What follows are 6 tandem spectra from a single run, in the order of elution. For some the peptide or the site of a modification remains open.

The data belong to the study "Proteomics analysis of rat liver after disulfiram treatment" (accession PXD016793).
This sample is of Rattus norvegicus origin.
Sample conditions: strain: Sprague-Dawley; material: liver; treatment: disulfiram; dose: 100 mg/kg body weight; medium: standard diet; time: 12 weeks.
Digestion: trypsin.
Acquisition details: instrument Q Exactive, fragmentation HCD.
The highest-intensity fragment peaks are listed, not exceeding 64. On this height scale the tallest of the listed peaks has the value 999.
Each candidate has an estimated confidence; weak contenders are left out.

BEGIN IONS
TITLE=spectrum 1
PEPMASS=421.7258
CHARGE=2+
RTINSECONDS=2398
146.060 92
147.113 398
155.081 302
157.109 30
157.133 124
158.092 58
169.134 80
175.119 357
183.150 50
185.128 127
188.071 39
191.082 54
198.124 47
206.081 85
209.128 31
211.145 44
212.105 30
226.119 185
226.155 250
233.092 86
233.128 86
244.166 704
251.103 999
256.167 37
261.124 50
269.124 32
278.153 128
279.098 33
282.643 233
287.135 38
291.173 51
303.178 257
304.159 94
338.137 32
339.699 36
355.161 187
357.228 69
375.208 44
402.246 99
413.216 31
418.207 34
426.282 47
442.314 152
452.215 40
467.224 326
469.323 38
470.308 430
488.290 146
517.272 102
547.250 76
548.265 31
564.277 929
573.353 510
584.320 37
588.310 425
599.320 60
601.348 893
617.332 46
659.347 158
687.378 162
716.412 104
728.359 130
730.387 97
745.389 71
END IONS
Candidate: PQEPIMK
P(correct): 85%
Theoretical neutral mass: 841.4368 Da | Backbone bonds with an ion: 6 of 6 | Peptide ends: one end was not made by the enzyme
Matched peaks: 147.113 is y1 | 198.124 is a2 | 226.119 is b2 | 261.124 is y2-NH3 | 278.153 is y2 | 338.137 is b3-NH3 | 355.161 is b3 | 413.216 is p-NH3++ | 452.215 is b4 | 488.290 is y4 | 548.265 is b5-NH3 | 599.320 is y5-H2O | 617.332 is y5 | 728.359 is y6-NH3 | 745.389 is y6

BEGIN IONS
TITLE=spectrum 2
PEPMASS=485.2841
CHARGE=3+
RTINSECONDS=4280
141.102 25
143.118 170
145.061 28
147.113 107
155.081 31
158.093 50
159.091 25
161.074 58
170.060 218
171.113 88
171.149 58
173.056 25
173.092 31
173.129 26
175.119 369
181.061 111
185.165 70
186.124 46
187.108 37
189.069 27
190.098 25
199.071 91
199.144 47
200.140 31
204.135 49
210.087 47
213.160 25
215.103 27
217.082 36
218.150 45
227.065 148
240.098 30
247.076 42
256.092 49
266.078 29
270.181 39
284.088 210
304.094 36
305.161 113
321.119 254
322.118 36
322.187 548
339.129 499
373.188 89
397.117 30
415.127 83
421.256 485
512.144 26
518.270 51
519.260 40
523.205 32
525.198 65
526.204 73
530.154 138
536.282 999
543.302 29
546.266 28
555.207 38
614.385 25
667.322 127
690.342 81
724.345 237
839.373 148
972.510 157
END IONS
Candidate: GLVVIPK[+57.0215]STTPER
P(correct): 40%
Matched peaks: 143.118 is a2 | 158.093 is y1-NH3 | 171.113 is b2 | 175.119 is y1 | 270.181 is b3 | 543.302 is y9++ | 690.342 is y6 | 972.510 is y8

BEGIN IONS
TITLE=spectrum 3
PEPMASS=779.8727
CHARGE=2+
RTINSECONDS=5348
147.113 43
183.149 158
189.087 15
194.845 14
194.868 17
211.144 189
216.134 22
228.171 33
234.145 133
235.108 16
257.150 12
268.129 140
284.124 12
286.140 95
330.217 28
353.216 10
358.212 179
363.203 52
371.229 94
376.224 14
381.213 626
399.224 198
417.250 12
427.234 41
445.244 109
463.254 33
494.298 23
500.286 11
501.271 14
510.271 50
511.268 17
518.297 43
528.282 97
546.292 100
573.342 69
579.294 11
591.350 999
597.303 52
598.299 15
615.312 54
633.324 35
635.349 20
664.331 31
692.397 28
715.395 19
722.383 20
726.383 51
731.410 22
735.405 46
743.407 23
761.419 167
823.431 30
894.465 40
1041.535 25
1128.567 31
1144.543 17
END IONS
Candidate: EATESFATSPLSYR
P(correct): 90%
Theoretical neutral mass: 1557.7311 Da | Backbone bonds with an ion: 6 of 13
Matched peaks: 284.124 is b3-H2O | 635.349 is y5 | 722.383 is y6 | 823.431 is y7 | 894.465 is y8 | 1041.535 is y9 | 1128.567 is y10

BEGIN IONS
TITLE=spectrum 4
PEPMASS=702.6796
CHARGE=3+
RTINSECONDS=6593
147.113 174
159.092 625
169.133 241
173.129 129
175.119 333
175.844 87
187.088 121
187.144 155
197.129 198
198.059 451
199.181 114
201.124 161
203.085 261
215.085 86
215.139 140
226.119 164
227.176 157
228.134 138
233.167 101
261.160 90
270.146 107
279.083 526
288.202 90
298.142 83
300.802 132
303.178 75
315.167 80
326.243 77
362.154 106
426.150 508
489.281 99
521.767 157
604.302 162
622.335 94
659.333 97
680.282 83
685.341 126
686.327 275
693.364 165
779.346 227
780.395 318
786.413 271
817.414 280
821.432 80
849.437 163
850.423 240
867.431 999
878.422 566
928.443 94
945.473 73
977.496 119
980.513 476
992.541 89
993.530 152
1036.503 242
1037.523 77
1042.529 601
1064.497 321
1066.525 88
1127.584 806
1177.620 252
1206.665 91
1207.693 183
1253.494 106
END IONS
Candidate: C[+39.9949]RPPDAVVWPQNVDQVSR
P(correct): 65%
Matched peaks: 159.092 is imm W | 175.119 is y1 | 315.167 is internal QVS | 489.281 is y4 | 521.767 is y9++ | 604.302 is y5 | 680.282 is b6 | 779.346 is b7 | 817.414 is y7 | 850.423 is a8 | 878.422 is b8 | 928.443 is y8-NH3 | 945.473 is y8 | 1036.503 is a9 | 1042.529 is y9 | 1064.497 is b9

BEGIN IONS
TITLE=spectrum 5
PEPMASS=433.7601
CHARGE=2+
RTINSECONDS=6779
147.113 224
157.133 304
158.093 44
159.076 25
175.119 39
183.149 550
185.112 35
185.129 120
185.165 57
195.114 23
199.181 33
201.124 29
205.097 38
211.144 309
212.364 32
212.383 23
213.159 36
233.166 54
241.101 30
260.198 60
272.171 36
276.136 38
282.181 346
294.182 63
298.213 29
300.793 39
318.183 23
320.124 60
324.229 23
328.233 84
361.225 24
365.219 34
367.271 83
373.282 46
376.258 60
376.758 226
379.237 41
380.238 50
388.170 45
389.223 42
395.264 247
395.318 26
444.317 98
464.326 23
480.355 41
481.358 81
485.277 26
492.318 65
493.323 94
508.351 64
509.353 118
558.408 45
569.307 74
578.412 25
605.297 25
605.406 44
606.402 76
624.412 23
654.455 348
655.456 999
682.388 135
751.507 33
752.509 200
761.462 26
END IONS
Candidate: AILGFAFK
P(correct): 60%
Matched peaks: 147.113 is y1 | 157.133 is a2 | 185.129 is b2 | 294.182 is y2 | 298.213 is b3 | 365.219 is y3 | 569.307 is y5 | 682.388 is y6

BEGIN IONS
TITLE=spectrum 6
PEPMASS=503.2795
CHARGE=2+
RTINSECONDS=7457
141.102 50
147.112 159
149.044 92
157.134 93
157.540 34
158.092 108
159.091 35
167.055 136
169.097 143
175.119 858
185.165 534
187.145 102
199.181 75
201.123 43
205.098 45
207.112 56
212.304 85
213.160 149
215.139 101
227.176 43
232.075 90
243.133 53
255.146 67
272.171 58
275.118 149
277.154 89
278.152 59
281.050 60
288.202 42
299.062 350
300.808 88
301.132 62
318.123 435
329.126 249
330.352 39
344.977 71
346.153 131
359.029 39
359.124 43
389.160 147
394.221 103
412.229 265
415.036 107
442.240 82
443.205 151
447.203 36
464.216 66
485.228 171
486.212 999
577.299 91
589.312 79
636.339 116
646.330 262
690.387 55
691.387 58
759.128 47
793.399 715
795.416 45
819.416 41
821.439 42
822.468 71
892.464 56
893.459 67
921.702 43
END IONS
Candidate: LVFGFLN[-17.0265]GR
P(correct): 70%
Matched peaks: 158.092 is y1-NH3 | 175.119 is y1 | 185.165 is a2 | 213.160 is b2 | 442.240 is y4 | 589.312 is y5 | 646.330 is y6 | 793.399 is y7 | 892.464 is y8